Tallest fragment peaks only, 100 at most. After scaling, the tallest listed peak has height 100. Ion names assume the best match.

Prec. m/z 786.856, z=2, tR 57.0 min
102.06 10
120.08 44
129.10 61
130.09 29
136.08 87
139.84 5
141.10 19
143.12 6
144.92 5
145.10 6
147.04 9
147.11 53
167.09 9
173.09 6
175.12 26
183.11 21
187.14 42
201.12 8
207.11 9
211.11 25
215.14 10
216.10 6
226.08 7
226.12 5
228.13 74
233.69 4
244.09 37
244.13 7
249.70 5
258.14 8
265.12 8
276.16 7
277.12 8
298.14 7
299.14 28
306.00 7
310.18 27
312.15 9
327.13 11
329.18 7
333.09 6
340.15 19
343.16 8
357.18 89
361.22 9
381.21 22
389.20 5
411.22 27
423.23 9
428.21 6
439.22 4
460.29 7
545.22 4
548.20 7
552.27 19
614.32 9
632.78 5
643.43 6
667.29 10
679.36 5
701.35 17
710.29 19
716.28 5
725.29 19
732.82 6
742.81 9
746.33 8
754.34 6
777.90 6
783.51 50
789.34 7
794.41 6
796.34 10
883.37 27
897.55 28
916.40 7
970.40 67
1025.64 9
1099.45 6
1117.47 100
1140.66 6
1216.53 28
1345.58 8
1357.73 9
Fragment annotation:
102.06	E immonium
120.08	F immonium
129.10	y(1)-18
130.09	y(1)-17
147.11	y(1)
211.11	b(2)-17
216.10	int. NE-28
226.08	int. NE-18
228.13	b(2)
244.09	int. NE
258.14	y(2)-18
276.16	y(2)
277.12	int. EF
329.18	a(3)
340.15	b(3)-17
357.18	b(3)
423.23	y(3)
439.22	b(4)-17
552.27	y(4)
667.29	y(5)
796.34	y(6)
883.37	y(7)
970.40	y(8)
1099.45	y(9)-18
1117.47	y(9)
1216.53	y(10)
1345.58	y(11)
Best hit: LNEVFSSEDEFEK 99%
Modified residues: none
Molecular formula: C69H101N15O27
Protein: Nuclease SbcCD subunit D (sbcD, Q18AP4)
Position in protein: 153-165
Observed mass: 1571.697 Da
Stretches of unproven order: L1-N2

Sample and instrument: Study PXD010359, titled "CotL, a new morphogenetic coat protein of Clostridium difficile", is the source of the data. Organism of origin: Clostridioides difficile 630. Recorded for this sample: strain: 630; material: spores; extract: total spore proteins, urea 8 M. Digestion enzyme: trypsin. The mass spectrometer used was Q Exactive HF, with HCD as the fragmentation method.